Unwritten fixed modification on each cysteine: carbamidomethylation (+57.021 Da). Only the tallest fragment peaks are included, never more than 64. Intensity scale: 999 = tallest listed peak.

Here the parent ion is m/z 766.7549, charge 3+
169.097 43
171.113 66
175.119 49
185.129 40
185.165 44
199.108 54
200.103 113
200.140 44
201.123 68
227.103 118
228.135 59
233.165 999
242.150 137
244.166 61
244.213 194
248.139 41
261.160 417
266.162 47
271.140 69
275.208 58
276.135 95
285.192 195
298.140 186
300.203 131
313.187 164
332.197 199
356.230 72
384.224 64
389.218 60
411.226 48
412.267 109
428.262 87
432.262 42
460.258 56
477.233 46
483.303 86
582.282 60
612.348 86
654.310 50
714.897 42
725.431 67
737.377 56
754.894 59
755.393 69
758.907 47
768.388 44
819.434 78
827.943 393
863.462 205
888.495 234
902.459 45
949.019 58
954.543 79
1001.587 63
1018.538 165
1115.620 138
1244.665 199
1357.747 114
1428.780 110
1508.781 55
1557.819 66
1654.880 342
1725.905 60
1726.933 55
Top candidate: FIAAGIAPEALENIYIEAHKK (secure)
Precursor error: +0.4 ppm | Bond coverage: 17 of 20 | Order taken from the database: F1-I2, A4-G5
Assignments: 275.208 [y2+], 412.267 [y3+], 483.303 [y4+], 612.348 [y5+], 725.431 [y6+], 888.495 [y7+], 1001.587 [y8+], 1115.620 [y9+], 1244.665 [y10+], 1357.747 [y11+], 1428.780 [y12+], 714.897 [y12++], 1557.819 [y13+], 1654.880 [y14+], 827.943 [y14++], 1725.905 [y15+], 863.462 [y15++], 261.160 [b2+], 332.197 [b3+], 460.258 [b5+], 819.434 [y14-NH3++], 233.165 [a2+], 432.262 [a5+], 169.097 [int(AP)], 171.113 [int(GI)], 185.129 [int(IA)], 199.108 [int(PE-CO)], 200.103 [int(AAG)], 200.140 [int(NI-CO)], 227.103 [int(PE)], 228.135 [int(NI)], 242.150 [int(AGI)], 266.162 [int(HK)], 298.140 [int(APE)], 313.187 [int(IAAG)], 411.226 [int(IAPE)], 477.233 [int(YIEA)], 654.310 [int(PEALEN)]

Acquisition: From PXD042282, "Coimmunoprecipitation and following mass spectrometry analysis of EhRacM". Sampled organism(s): Entamoeba histolytica HM-1:IMSS. The sample: strain: HM-1:IMSS; material: trophozoites; genotype: HA-EhRacM overexpression; treatment: DSP crosslinking; medium: BIS medium; extract: anti-HA co-immunoprecipitation eluate. Digest: trypsin. Run on Orbitrap Fusion Lumos.